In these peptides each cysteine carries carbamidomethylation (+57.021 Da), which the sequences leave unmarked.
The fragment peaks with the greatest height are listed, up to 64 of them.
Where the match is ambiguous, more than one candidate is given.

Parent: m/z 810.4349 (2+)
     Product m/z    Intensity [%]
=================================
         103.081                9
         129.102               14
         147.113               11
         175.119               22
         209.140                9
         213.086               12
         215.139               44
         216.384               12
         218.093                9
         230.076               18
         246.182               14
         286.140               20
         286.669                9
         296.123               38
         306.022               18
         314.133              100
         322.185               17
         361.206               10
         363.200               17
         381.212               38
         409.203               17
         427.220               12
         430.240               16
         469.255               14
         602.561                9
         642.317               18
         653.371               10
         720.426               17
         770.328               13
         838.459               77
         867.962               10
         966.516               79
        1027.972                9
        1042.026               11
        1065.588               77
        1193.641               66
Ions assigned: y1 +R at 175.12 | y2 +F at 322.19 | y3 +F at 469.26 | y5 +AL at 653.37 | y7 +GQ at 838.46 | y8 +Q at 966.52 | y9 +V at 1065.59 | y10 +Q at 1193.64 | b2 +[+26.0157]-EG at 213.09 | b3 +T at 314.13 | b4 +I at 427.22 | b3-H2O at 296.12 | b4-H2O at 409.20 | a3 at 286.14 | internal-TI at 215.14
ID: [+26.0157]-EGTIQVQGQALFFR
Chance of being right: 0.85
PTMs: an acetaldehyde adduct on the N-terminus
Theoretical neutral mass: 1618.8467 Da
Mass error: +5.2 ppm
Share of listed intensity explained: 67%
Cleavages seen: 10 of 13
Organism: Homo sapiens
Precursor neutral mass: 1618.855 Da

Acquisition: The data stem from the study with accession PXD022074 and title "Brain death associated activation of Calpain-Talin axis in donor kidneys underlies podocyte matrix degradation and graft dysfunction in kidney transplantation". Material from Homo sapiens was analysed. Recorded for this sample: run type: fraction series; material: kidney cortex biopsy, pooled; fraction: gel slice 20. The protease here was trypsin. Which instrument? Q Exactive HF.